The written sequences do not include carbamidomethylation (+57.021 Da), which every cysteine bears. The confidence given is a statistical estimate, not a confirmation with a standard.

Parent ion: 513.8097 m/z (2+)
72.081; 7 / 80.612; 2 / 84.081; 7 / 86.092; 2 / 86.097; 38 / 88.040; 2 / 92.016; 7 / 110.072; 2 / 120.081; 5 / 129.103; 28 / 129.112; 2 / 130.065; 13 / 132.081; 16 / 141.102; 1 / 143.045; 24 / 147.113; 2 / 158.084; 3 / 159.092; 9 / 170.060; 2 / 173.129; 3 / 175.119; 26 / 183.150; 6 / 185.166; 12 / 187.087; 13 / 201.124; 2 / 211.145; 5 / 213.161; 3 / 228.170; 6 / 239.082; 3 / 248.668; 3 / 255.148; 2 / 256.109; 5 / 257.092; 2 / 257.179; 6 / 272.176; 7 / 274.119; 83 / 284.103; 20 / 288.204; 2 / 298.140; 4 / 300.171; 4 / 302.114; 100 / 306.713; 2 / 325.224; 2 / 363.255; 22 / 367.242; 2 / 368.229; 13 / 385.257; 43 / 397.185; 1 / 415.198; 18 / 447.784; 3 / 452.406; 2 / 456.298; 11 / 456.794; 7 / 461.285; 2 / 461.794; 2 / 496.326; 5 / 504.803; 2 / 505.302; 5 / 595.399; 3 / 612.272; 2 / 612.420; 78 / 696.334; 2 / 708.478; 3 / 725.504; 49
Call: DWLVKPIR, probability 0.99
Chemical formula: C49H79N13O11
Monoisotopic mass: 1025.6022 Da
Observed mass: 1025.605 Da
Order not shown by the fragments: none
Marked peaks: y1 = 175.119 | y2 = 288.204 | y3 = 385.257 | y4 2+ = 257.179 | y5 = 612.420 | y5 2+ = 306.713 | y6 = 725.504 | y6 2+ = 363.255 | y7 2+ = 456.298 | b2 = 302.114 | b3 = 415.198 | y3-NH3 = 368.229 | y4-NH3 = 496.326 | y4-NH3 2+ = 248.668 | y5-NH3 = 595.399 | y6-NH3 = 708.478 | y7-NH3 2+ = 447.784 | b2-H2O = 284.103 | b3-H2O = 397.185 | a1 = 88.040 | a2 = 274.119 | p-H2O 2+ = 504.803 | int PI-CO = 183.150 | int LV-CO = 185.166 | int PI = 211.145 | int LV = 213.161 | int VK = 228.170 | int WL-CO = 272.176 | int WL = 300.171 | int VKP = 325.224 | immonium V = 72.081 | immonium K-NH3 = 84.081 | immonium L/I = 86.097 | immonium R = 129.112 | immonium W = 159.092

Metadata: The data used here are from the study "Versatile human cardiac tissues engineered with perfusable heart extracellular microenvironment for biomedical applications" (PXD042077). The sample was prepared from Sus scrofa domesticus. The sample: material: decellularized heart extracellular matrix hydrogel. For digestion, trypsin was used. Instrument: Q Exactive HF; fragmentation: HCD.